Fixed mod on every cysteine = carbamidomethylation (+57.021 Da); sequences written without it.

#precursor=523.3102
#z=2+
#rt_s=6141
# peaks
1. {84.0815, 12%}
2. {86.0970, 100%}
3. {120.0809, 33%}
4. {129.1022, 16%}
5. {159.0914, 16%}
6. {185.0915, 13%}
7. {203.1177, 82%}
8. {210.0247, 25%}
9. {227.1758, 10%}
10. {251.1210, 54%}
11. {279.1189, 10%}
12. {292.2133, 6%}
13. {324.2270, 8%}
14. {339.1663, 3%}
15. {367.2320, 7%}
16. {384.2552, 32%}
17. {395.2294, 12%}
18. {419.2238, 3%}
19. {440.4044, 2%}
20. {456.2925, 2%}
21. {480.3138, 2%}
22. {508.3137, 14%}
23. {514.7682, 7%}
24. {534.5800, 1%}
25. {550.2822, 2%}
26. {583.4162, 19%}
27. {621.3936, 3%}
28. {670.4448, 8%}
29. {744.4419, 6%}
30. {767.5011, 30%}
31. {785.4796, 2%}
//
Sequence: FMPSPIIIK
Estimated confidence: 90%
Next best: -
Modified residues: none; Chemical formula: C51H84N10O11S; Calculated monoisotopic mass: 1044.6042 Da; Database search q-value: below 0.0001; Source protein: Cullin-3 (cul-3, Q17391); Measured neutral mass: 1044.606 Da
Annotated peaks:
mz,ion
583.4162,y5
292.2133,y5++
670.4448,y6
767.5011,y7
384.2552,y7++
279.1189,b2
129.1022,y1-H2O
251.1210,a2
185.0915,int PS
227.1758,int II
324.2270,int PII
395.2294,int PSPI
508.3137,int PSPII
621.3936,int PSPIII
84.0815,Imm-K-NH3
86.0970,Imm-L/I
120.0809,Imm-F

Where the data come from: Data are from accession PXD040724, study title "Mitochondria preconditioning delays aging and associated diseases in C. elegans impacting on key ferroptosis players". In terms of species, the sample is from Caenorhabditis elegans. About 4000 worms per sample lysed with a TissueLyser II, in-solution tryptic digestion, micro-SPE clean-up, LC-MS/MS on a Q Exactive. Sample details: material: whole worms; extract: tryptic digest of worm lysate. Proteins were cut into peptides with trypsin. Mass spectrometer used: Q Exactive.